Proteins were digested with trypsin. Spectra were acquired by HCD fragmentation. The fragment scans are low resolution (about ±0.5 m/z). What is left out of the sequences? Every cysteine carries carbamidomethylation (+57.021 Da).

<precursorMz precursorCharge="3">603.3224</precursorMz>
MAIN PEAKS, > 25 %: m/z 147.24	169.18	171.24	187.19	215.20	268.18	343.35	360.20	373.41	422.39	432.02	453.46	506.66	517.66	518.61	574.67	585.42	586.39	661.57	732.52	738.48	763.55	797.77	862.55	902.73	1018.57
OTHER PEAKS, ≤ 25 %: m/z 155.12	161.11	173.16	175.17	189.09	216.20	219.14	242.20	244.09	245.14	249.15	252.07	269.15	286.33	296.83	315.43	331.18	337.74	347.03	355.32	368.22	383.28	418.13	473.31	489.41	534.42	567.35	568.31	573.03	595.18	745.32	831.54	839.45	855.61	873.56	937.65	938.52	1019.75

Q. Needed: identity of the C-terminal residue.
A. K, that is, lysine.

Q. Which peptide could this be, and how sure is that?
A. VDPGIEHGTAVASTIAAAK, probability 0.99

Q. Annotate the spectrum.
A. y1 (147.24); a2 (187.19); b2 (215.20); y4-NH3 (343.35); y4 (360.20); y5 (473.31); b10²⁺ (489.41); b12²⁺ or y6 (574.67); y7 (661.57); y8 (732.52); y17²⁺ (797.77); y9 or b18²⁺ (831.54); y10 (902.73)

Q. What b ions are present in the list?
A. b2 and b10.

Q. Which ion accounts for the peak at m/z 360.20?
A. m/z 360.20 corresponds to y4, i.e. the last 4 residues (AAAK), charge 1+.

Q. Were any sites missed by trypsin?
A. The peptide contains none.